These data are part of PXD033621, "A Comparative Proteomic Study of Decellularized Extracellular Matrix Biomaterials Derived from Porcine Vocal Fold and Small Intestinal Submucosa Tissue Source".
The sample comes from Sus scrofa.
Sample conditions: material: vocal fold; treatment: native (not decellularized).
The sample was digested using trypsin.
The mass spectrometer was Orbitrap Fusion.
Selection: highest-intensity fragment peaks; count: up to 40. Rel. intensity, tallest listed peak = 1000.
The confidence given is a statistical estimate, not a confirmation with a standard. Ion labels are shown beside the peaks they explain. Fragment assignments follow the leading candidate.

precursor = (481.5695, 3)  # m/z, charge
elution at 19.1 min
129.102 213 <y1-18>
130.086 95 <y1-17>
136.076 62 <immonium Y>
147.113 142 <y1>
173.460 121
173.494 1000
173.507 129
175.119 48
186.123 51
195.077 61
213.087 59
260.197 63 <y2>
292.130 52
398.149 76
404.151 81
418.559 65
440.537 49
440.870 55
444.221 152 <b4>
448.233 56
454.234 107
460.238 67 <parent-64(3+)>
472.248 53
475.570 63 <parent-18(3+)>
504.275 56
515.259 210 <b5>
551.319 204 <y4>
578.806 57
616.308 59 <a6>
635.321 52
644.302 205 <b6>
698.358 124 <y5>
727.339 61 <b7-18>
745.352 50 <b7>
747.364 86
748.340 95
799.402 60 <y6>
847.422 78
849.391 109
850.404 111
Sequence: SRAEAETM[Oxidation]YQIK, 99%
Monoisotopic mass: 1441.6871 Da; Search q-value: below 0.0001; Neutral mass: 1441.687 Da; Residues whose order the peaks leave open: S1-E4, Y9-Q10